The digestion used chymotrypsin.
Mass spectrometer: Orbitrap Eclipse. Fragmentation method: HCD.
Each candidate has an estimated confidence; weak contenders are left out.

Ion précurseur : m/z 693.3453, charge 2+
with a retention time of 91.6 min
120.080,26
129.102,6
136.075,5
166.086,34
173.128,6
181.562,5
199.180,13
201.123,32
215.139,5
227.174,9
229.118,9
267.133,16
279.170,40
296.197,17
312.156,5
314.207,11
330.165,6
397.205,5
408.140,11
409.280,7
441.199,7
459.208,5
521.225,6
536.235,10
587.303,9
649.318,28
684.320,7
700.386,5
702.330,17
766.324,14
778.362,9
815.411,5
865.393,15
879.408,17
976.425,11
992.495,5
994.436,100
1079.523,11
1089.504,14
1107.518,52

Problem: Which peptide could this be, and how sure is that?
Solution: DLTEKDYEILF
Conf.: near certain

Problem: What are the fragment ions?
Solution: 120.08: imm F | 136.08: imm Y | 166.09: y1 | 199.18: int IL-CO | 201.12: a2 | 215.14: int LT | 227.17: int IL | 229.12: b2 | 279.17: y2 | 312.16: b3-H2O | 330.17: b3 | 408.14: int DYE | 441.20: b4-H2O | 459.21: b4 | 521.23: int DYEI | 536.24: int EKDY | 587.30: b5 | 684.32: b6-H2O | 702.33: b6 | 865.39: b7 | 976.43: b8-H2O | 994.44: b8 | 1079.52: a9 | 1089.50: b9-H2O | 1107.52: b9

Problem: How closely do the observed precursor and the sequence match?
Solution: Theoretical m/z 693.3454; mass error -0.1 ppm.